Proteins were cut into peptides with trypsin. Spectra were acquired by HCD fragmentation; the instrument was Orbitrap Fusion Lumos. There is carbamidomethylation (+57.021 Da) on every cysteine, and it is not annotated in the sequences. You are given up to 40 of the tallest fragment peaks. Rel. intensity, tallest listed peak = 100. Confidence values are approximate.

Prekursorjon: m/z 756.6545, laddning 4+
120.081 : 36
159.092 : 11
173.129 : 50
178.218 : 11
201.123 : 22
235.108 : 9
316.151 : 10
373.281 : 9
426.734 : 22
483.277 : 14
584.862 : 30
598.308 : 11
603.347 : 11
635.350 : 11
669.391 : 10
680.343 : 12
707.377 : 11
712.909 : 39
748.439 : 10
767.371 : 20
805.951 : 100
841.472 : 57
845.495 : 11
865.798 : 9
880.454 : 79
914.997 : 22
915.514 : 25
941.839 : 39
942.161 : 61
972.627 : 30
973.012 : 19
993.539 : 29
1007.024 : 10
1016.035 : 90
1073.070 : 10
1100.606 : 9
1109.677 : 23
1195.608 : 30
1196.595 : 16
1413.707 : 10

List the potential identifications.
SLDLSHNLISDFAWSDLHSLSALQLLK, 99%

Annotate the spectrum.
{"y3": 373.28, "y9": 972.63, "y10": 1109.68, "y12(2+)": 669.39, "y13(2+)": 712.91, "y14(2+)": 805.95, "y15(2+)": 841.47, "y16(2+)": 915.00, "y18(2+)": 1016.04, "y23(3+)": 865.80, "y25(3+)": 941.84, "b2": 201.12, "b3": 316.15, "b7": 767.37, "b8": 880.45, "b9": 993.54, "b11": 1195.61, "b11(2+)": 598.31, "b13": 1413.71, "y18-H2O(2+)": 1007.02, "b22-H2O(2+)": 1196.60, "a2": 173.13, "imm(F)": 120.08, "imm(W)": 159.09}

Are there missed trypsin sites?
No site was missed.

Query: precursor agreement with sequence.
Calculated m/z: 756.6514; error: +4.1 ppm.